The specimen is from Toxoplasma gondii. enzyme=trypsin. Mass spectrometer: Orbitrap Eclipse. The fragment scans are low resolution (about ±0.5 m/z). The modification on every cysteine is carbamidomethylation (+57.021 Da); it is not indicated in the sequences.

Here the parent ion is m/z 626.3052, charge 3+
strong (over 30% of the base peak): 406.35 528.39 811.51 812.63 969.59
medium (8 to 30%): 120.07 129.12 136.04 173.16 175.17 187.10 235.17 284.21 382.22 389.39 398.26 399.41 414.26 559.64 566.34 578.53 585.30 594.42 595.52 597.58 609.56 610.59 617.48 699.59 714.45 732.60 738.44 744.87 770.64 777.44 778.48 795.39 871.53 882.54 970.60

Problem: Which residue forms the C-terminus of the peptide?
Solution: Arginine, written R.

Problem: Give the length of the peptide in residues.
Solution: It contains 17 residues.

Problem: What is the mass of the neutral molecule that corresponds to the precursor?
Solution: Evaluating 3 × (m/z − 1.00728) gives 1875.894 Da.

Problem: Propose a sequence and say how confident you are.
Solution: SM[+15.9949]FPSQTLSAPWNAPAR (confidence 99%)

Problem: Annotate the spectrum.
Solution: 811.51 (y7) | 406.35 (y7^2) | 812.63 (y7 isotope) | 969.59 (y9) | 528.39 (y5) | 235.17 (b2) | 714.45 (y6) | 175.17 (y1) | 414.26 (y4) | 120.07 (immonium F) | 970.60 (y9 isotope) | 382.22 (b3) | 795.39 (b7) | 882.54 (y8) | 777.44 (b7-H2O) | 732.60 (b13^2) | 566.34 (b5)

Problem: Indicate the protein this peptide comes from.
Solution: Uncharacterized protein (TGME49_245640, A0A125YPZ5), residues 127 to 143.

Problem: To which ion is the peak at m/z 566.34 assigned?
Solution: The identity of the m/z 566.34 peak is b5: the first 5 residues (SMFPS), charge 1+.